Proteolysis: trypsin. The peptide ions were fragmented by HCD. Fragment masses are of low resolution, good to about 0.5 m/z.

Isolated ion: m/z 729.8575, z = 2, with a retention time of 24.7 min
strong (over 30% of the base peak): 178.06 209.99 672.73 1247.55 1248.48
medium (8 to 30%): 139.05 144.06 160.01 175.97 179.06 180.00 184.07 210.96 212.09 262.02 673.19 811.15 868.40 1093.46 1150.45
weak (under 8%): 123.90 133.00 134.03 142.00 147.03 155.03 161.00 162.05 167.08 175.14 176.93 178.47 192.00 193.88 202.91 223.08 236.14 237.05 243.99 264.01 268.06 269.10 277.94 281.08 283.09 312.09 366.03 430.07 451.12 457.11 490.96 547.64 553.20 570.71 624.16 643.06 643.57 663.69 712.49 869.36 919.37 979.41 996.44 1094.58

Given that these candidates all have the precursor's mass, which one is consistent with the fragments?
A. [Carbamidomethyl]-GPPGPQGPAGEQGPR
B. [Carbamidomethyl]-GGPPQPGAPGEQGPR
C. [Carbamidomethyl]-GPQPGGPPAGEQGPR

Candidate A. Number of matched b and y ions: 14 for A, 10 for B and 8 for C.

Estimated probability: 0.85
Peak identities: y13 1247.55, y13+i 1248.48, y14^2 672.73, y9 868.40, y11 1093.46, y12 1150.45, y8 811.15, b2 212.09, a2 184.07, y10-17 979.41, y11+i 1094.58, y3-17 312.09, b4 366.03, y9+i 869.36, y4 457.11, y10 996.44, a3 281.08, y1 175.14